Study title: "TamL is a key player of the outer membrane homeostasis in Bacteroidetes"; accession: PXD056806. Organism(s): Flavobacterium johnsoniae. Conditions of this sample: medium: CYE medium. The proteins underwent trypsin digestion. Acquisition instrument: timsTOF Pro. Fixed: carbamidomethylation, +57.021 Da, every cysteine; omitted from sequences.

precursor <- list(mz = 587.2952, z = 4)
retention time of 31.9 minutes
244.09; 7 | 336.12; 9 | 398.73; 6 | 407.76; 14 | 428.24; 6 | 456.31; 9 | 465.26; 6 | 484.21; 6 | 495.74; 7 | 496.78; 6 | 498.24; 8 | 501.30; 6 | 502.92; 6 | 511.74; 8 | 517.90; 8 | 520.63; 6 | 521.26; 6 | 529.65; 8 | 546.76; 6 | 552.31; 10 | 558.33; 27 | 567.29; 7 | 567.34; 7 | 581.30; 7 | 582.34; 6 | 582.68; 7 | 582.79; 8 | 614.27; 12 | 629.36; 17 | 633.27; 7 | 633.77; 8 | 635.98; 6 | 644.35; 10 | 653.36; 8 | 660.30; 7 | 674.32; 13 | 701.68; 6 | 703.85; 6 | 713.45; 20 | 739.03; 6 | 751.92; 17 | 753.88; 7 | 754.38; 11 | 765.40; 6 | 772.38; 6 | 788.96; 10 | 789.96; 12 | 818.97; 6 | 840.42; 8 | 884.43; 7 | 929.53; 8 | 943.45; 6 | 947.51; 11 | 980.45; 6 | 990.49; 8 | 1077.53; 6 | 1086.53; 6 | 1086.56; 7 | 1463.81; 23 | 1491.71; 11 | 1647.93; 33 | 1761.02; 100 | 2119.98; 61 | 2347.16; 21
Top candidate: IITDHPYPWHSGSPEAGEKPK [very likely, 90%]
Modifications: none
Elemental formula: C107H156N28O32
Calculated monoisotopic mass: 2345.1440 Da
Mass error: +3.3 ppm
Cleavages seen: 9 of 20
From protein: DEAD-box ATP-dependent RNA helicase RhpA (SAMN05444388_10243, A0A1M5ICJ9)
Location: 370-390
Observed mass: 2345.152 Da
Ion assignments: 428.24 -> y8++, 501.30 -> y4+, 502.92 -> y14+++, 558.33 -> y5+, 582.79 -> p-H2O++++, 629.36 -> y6+, 674.32 -> b11++, 701.68 -> b19+++, 753.88 -> y14++, 754.38 -> y14++ iso1, 840.42 -> b7+, 943.45 -> y17-H2O++, 1086.53 -> y11+, 1491.71 -> b13+, 2119.98 -> y19+